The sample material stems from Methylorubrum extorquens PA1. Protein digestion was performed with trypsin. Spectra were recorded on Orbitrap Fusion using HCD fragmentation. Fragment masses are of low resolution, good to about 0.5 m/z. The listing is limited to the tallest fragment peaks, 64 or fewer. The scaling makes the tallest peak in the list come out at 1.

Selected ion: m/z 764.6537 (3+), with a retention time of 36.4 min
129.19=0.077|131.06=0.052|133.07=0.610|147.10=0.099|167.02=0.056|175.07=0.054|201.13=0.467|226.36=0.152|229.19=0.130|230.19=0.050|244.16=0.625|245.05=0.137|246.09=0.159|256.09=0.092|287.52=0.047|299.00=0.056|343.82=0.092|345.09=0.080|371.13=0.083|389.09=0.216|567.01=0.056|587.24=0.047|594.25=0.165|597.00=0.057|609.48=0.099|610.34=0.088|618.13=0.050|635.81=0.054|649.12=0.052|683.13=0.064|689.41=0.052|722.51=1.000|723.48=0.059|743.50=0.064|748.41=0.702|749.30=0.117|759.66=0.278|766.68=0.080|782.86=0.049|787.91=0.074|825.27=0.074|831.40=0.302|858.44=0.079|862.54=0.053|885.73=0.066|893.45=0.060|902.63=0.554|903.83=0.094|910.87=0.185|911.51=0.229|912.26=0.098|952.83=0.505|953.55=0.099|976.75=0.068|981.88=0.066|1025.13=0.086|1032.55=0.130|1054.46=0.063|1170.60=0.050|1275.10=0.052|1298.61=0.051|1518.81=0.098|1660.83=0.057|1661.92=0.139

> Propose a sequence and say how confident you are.
DIC(cam)PSAMGYHNQGHDSYDPK - very high, 99%

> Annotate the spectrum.
y1-18: 129.19
y1: 147.10
a2: 201.13
b2: 229.19
y2: 244.16
b3-18: 371.13
b3: 389.09
b10^2: 567.01
y5: 609.48
y13^2: 759.66
b16^2: 885.73
y17^2: 952.83
b18^2: 1025.13
y18^2: 1032.55